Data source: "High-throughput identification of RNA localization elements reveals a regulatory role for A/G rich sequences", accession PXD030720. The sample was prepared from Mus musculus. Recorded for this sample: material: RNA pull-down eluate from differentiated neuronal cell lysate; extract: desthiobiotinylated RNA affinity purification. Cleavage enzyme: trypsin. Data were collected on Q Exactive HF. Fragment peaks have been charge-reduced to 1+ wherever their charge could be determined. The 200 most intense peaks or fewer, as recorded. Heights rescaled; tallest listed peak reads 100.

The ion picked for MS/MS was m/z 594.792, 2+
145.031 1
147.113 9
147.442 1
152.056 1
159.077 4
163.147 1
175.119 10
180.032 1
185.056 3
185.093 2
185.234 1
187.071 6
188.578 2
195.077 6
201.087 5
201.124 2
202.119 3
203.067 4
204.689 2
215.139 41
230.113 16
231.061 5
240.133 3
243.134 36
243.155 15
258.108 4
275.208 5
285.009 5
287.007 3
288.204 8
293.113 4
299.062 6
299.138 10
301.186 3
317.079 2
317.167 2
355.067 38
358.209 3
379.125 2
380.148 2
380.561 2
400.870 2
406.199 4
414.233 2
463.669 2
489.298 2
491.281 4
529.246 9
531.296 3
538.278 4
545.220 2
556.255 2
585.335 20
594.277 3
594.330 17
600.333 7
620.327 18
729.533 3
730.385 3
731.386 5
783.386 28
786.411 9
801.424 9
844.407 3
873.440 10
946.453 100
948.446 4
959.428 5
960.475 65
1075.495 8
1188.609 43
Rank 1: LEYYESEKK 99%
Modified residues: none
Molecular formula: C54H81N11O19
Explained intensity: 40%
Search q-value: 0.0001
Protein match: Insulin receptor substrate 2 (Irs2, P81122)
Protein positions: 73-81
Species: Mus musculus
Neutral mass: 1187.569 Da
Stretches of unproven order: S6-E7
Ions assigned: 147.113: y1, 275.208: y2, 491.281: y4, 620.327: y5, 783.386: y6, 946.453: y7, 1075.495: y8, 243.134: b2, 406.199: b3, 529.246: y8-H2O^2+, 215.139: a2, 293.113: int(EY), 380.148: int(YES)